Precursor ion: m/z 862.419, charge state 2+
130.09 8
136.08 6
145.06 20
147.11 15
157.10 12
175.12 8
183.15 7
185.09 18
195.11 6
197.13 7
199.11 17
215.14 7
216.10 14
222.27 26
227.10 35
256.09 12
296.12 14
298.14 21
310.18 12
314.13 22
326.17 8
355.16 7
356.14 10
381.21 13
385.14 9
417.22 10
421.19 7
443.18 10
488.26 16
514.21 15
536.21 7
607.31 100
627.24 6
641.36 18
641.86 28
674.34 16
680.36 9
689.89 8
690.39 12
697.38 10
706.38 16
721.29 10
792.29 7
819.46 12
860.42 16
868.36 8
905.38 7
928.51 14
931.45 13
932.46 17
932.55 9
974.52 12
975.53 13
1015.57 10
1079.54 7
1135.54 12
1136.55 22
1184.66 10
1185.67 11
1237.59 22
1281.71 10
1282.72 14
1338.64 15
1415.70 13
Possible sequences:
1. SPEEAMM[Oxidation]ILVPEAYK	likely
2. SPEEAM[Oxidation]MILVPEAYK	long shot
Localization is not certain.
Taxon: Cajanus cajan; Neutral mass: 1722.823 Da
Identified fragments for the first candidate: 130.09 = y1-NH3, 136.08 = imm(Y), 147.11 = y1, 157.10 = a2, 185.09 = b2, 296.12 = b3-H2O, 298.14 = int. PEA, 310.18 = y2, 314.13 = b3, 326.17 = int. VPE, 356.14 = int. PEE, 381.21 = y3, 443.18 = b4, 514.21 = b5, 607.31 = y5, 627.24 = b6-H2O, 706.38 = y6, 792.29 = b7, 819.46 = y7, 905.38 = b8, 932.55 = y8

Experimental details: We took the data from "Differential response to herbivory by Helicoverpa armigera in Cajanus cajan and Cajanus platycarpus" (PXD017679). Sample origin: Cajanus cajan. Sample details: material: leaf. The protease used was trypsin. Recorded on Q Exactive HF.